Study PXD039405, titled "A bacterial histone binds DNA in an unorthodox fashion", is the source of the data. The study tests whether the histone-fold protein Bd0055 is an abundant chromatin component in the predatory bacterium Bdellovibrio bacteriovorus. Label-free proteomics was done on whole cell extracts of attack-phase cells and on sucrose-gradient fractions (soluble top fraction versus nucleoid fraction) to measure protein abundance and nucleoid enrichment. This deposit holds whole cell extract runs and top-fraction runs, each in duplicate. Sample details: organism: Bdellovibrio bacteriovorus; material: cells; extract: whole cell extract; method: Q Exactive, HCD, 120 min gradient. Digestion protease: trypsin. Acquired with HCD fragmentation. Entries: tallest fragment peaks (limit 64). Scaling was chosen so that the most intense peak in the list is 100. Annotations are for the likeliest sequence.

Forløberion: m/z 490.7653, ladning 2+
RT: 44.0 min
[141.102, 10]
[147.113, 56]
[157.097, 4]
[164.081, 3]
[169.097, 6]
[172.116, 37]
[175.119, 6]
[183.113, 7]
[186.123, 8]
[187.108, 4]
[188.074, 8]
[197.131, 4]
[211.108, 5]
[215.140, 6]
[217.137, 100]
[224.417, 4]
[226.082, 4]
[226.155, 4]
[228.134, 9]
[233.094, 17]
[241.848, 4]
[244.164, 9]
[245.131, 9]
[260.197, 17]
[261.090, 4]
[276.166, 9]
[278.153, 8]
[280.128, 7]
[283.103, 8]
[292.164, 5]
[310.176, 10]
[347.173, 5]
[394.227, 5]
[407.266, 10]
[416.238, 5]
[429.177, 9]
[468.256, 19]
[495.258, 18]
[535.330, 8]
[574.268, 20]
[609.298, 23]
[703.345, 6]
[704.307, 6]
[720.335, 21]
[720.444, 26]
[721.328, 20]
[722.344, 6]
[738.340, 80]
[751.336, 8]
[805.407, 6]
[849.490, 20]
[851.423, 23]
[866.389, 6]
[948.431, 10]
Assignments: 147.113 = y1 | 260.197 = y2 | 407.266 = y3 | 535.330 = y4 | 720.444 = y5 | 849.490 = y6 | 261.090 = b2 | 574.268 = b4 | 721.328 = b5 | 416.238 = y6-H2O^2+ | 429.177 = b3-NH3 | 704.307 = b5-NH3 | 233.094 = a2
Potential peptides:
1) MEK[+57.0215]QFLK | 0.90
Modified residues: carbamidomethylation on K3 | Formula: C44H73N11O12S | Matched intensity: 29% | Bonds covered: 6 of 6 | Protein match: Ribosomal subunit interface protein (B9G79_14275, A0A1Z3NB01) | Observed mass: 979.516 Da | Order not fixed by the main ion series: none